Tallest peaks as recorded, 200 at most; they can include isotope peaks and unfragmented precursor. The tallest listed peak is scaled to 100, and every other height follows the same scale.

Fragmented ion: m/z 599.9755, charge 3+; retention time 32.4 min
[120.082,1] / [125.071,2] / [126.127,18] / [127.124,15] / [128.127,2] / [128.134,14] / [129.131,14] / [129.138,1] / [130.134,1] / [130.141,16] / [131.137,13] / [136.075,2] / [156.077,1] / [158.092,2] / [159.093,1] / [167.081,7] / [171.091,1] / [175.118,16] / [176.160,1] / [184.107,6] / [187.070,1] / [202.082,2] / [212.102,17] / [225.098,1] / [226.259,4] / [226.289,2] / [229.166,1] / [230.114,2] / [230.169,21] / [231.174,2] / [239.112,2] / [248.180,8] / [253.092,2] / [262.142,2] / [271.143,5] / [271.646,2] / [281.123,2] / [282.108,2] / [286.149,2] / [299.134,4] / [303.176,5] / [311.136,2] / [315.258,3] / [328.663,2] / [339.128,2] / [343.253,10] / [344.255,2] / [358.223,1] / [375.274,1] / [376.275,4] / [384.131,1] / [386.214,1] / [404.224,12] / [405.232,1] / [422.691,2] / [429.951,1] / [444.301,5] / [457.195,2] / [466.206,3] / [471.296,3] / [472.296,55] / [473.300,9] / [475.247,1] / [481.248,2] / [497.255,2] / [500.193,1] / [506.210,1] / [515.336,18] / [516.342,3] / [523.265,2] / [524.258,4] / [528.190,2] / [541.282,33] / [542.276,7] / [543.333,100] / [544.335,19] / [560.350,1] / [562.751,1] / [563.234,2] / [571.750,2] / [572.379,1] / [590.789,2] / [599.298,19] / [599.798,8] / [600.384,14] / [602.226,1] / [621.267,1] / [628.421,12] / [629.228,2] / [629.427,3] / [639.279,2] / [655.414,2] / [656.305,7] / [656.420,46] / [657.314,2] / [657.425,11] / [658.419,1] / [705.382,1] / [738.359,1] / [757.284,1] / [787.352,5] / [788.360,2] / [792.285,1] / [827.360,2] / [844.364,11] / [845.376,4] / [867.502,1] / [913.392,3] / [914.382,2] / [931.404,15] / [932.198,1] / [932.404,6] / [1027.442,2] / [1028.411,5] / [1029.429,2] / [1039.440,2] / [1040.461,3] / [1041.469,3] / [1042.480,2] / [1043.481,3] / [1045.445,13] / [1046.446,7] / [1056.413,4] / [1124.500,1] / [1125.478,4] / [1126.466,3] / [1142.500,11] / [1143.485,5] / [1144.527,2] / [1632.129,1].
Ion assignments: tag reporter = 126.127; tag reporter = 127.124; tag reporter = 128.127; tag reporter = 128.134; tag reporter = 129.131; tag reporter = 129.138; tag reporter = 130.134; tag reporter = 130.141; tag reporter = 131.137; y1-17 = 158.092; y1 = 175.118; int(PN-28) = 184.107; int(NS) = 202.082; int(PN) = 212.102; int(DH-28) = 225.098; int(TQ) = 230.114; whole tag = 230.169; whole tag iso1 = 231.174; int(HT) = 239.112; int(DH) = 253.092; y4-18^2+ = 262.142; y4^2+ = 271.143; y4^2+ iso1 = 271.646; int(PNS-18) = 281.123; y2-17 = 286.149; int(PNS) = 299.134; y2 = 303.176; a1 = 315.258; y5^2+ = 328.663; b1 = 343.253; b1 iso1 = 344.255; int(MDH) = 384.131; y3-18 = 386.214; y3 = 404.224; y7^2+ = 422.691; a2 = 444.301; y8-18^2+ = 457.195; y8^2+ = 466.206; b2 = 472.296; b2 iso1 = 473.300; a3 = 515.336; a3 iso1 = 516.342; y4-18 = 523.265; y4-17 = 524.258; y4 = 541.282; b3 = 543.333; b3 iso1 = 544.335; y10-18^2+ = 562.751; y10-17^2+ = 563.234; y10^2+ = 571.750; int(PNSGMD) = 602.226; a4 = 628.421; a4 iso1 = 629.427; y5-17 = 639.279; y5 = 656.305; b4 = 656.420; y5 iso1 = 657.314; b4 iso1 = 657.425; y6 = 787.352; y6 iso1 = 788.360; y7 = 844.364; b6 = 867.502; y8-18 = 913.392; y8-17 = 914.382; y8 = 931.404; y8 iso1 = 932.404; y9-18 = 1027.442; y9-17 = 1028.411; y9 = 1045.445; y9 iso1 = 1046.446; y10-18 = 1124.500; y10-17 = 1125.478; y10 = 1142.500
Peptide call: [+229.1629]-LEAIPNSGMDHTQR (99%)
Calculated monoisotopic mass: 1796.9042 Da
Share of listed intensity explained: 80%
Bonds covered: 13 of 13
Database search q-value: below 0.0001
Protein: Choline transporter-like protein 1 (SLC44A1, Q8WWI5)

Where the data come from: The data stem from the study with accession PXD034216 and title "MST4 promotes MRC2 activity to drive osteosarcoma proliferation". Species sampled: Homo sapiens. Sample details: strain: SaOS-2; material: osteosarcoma cells; tmt mix: MST4 overexpression and empty vector control, three replicates each. Protein cleavage by trypsin. MS/MS on Orbitrap Fusion, fragmentation by HCD.